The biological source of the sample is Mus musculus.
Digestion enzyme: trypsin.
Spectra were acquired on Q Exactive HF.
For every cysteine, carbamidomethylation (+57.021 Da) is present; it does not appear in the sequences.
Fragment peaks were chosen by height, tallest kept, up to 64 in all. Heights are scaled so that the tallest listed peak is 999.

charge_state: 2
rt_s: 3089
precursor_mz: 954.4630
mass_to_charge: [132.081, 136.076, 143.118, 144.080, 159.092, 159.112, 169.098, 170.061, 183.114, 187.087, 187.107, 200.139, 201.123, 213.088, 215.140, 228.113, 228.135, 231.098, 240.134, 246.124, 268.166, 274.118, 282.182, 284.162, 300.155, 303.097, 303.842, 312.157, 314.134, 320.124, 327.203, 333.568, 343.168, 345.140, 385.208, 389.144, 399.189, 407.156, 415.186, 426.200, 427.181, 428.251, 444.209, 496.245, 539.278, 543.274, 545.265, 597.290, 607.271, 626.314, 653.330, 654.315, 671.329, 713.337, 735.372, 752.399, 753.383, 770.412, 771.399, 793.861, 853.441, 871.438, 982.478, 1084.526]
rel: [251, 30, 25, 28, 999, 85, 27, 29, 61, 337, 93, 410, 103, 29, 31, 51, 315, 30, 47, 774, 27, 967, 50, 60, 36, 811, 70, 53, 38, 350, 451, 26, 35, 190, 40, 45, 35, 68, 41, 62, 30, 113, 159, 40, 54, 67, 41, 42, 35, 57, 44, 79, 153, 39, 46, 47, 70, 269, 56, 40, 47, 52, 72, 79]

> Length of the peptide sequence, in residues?
Residue count: 17.

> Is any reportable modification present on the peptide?
No, none to report.

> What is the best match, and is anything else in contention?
{"NLVTDQVTETTLSVSWD": "high, 99%"}

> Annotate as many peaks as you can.
m/z 159.092: imm. W
m/z 159.112: int(SV-CO)
m/z 169.098: int(SV-H2O)
m/z 183.114: int(VT-H2O)
m/z 187.107: int(SV)
m/z 200.139: a_2
m/z 201.123: int(VT)
m/z 213.088: int(TE-H2O)
m/z 215.140: int(TL)
m/z 228.135: b_2
m/z 231.098: int(TE)
m/z 246.124: int(SW-CO)
m/z 274.118: int(SW)
m/z 320.124: y_2
m/z 327.203: b_3
m/z 345.140: int(TDQ)
m/z 389.144: y_3-H2O
m/z 407.156: y_3
m/z 428.251: b_4
m/z 444.209: int(VTDQ)
m/z 543.274: b_5
m/z 653.330: b_6-H2O
m/z 654.315: b_6-NH3
m/z 752.399: b_7-H2O
m/z 753.383: b_7-NH3
m/z 770.412: b_7
m/z 853.441: b_8-H2O
m/z 982.478: b_9-H2O
m/z 1084.526: b_10-NH3

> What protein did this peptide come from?
Tenascin-N (Tnn, Q80Z71), residues 712 to 728.

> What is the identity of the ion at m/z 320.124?
For m/z 320.124, the assignment is y_2: the last 2 residues (WD), charge 1+.

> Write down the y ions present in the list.
y2 and y3.

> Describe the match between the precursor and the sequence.
Calculation gives m/z 954.4653, hence an error of -2.4 ppm.